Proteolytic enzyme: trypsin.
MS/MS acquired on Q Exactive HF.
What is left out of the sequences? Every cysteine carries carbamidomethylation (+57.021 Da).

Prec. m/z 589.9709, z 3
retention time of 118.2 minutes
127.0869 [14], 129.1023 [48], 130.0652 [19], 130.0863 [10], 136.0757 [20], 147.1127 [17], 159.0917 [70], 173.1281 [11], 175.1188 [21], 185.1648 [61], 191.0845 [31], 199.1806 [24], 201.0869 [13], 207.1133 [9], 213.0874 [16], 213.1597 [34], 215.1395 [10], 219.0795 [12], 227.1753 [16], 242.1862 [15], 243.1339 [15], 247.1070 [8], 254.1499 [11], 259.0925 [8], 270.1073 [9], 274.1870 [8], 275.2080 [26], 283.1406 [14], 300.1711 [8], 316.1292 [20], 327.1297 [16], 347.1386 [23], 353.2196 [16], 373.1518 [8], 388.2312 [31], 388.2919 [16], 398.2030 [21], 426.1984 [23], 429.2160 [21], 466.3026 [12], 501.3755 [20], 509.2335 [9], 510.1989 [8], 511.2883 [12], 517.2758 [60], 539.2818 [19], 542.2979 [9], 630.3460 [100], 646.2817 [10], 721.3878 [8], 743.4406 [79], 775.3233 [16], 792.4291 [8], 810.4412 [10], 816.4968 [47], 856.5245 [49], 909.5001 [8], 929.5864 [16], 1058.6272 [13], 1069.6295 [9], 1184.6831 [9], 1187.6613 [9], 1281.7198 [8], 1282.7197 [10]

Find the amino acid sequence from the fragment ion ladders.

With m/z 589.9709 and charge 3+, the precursor has a neutral mass of 1766.891 Da.

We read the y series from the C-terminus, starting from water plus a proton (19.018):
y1 147.1127: +128.0949 = K
y2 275.2080: +128.0953 = K
y3 388.2919: +113.0839 = L/I
y4 501.3755: +113.0836 = L/I
y6 816.4968: +315.1213 = maybe E + W; order not shown
y7 929.5864: +113.0896 = L/I
y8 1058.6272: +129.0408 = E
y9 1187.6613: +129.0341 = E
The last y ion falls 580.24 short of MH+, which corresponds to a gap, not read here

b series, N-terminal residue first, counted from a proton (1.007):
b2 219.0795: +218.0722 = maybe A + M(+15.99), or M + S; order not shown
b3 347.1386: +128.0591 = Q
b4 510.1989: +163.0603 = Y

Across the two ladders, b 510.1989 to the complement of y 1187.6613: 71.05 = A

Result: {218.0722}QYAEEL{315.1213}LLKK, incomplete where a mass is shown. L stands for leucine or isoleucine, which have the same mass.

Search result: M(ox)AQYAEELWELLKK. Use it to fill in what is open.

The gap of 218.0722 is M(ox)A, calculated 218.073.
The gap of 315.1213 is WE, calculated 315.122.
Peptide mass: 1766.891 Da (calculated).

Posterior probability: 99%
Labelled peaks:
129.1023	y_1-H2O
130.0863	y_1-NH3
136.0757	imm. Y
147.1127	y_1
159.0917	imm. W
191.0845	a_2
219.0795	b_2
275.2080	y_2
283.1406	b_3-CH4SO
347.1386	b_3
388.2919	y_3
429.2160	int ELW
501.3755	y_4
510.1989	b_4
542.2979	int LWEL
646.2817	b_6-CH4SO
775.3233	b_7-CH4SO
816.4968	y_6
929.5864	y_7
1058.6272	y_8
1187.6613	y_9
Further peaks fit a co-eluting peptide: LVASLPDGGVLLLENVR (3+), giving y_1 175.1188, b_2 213.1597, y_2 274.1870, y_3 388.2312, y_4 517.2758, y_6 743.4406, y_7 856.5245, b_10 909.5001, y_10 1069.6295, y_12 1281.7198